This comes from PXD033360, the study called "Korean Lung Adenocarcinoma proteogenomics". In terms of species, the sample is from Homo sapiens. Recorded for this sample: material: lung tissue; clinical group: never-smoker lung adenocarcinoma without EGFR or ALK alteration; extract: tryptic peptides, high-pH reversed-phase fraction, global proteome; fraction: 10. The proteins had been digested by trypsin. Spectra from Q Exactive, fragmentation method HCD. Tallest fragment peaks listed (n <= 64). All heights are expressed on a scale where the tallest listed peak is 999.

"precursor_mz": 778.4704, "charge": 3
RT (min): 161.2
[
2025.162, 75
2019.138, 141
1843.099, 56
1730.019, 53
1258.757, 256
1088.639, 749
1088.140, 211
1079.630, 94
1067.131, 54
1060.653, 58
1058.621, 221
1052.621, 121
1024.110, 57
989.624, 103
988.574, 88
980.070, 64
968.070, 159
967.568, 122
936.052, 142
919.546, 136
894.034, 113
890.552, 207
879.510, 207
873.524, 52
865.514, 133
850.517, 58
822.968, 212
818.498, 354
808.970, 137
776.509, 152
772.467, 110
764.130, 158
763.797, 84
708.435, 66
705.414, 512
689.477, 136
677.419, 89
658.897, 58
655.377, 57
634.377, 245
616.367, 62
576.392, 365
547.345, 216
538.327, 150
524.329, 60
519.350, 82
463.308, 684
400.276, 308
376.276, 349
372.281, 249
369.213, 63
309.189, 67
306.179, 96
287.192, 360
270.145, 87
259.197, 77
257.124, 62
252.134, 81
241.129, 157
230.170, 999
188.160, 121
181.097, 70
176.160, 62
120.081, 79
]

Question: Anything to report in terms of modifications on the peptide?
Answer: Yes: a TMT 6/10/11-plex tag on the N-terminus and a TMT 6/10/11-plex tag on K18.

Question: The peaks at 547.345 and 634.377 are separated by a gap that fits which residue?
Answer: Between the peaks lies a gap of 87.032, matching serine (S), for which the residue mass is 87.032.

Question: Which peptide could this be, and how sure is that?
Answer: (tmt)-GLFSAITRPTAVNSLISK(tmt) (secure, 99%)

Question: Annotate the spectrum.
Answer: 120.081 imm. F, 230.170 tag ion, 252.134 int PTA-H2O, 259.197 a1+, 270.145 int PTA, 287.192 b1+, 369.213 int PTAV, 372.281 a2+, 376.276 y1+, 400.276 b2+, 463.308 y2+, 519.350 a3+, 538.327 b8++, 547.345 b3+, 576.392 y3+, 616.367 b4-H2O+, 634.377 b4+, 677.419 a5+, 689.477 y4+, 705.414 b5+, 772.467 precursor-H2O+++, 776.509 y5+, 818.498 b6+, 822.968 b14++, 850.517 y14++, 873.524 y6-NH3+, 879.510 b15++, 890.552 y6+, 894.034 y15++, 919.546 b7+, 936.052 b16++, 967.568 y16++, 968.070 y16++ isotope, 989.624 y7+, 1024.110 y17++, 1058.621 b8-NH3+, 1060.653 y8+, 1258.757 y10+

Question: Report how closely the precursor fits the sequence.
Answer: From the calculated m/z, 778.4701, an error of +0.4 ppm follows.

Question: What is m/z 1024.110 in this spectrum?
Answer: The signal at m/z 1024.110 is annotated y17++: the last 17 residues (LFSAITRPTAVNSLISK), charge 2+.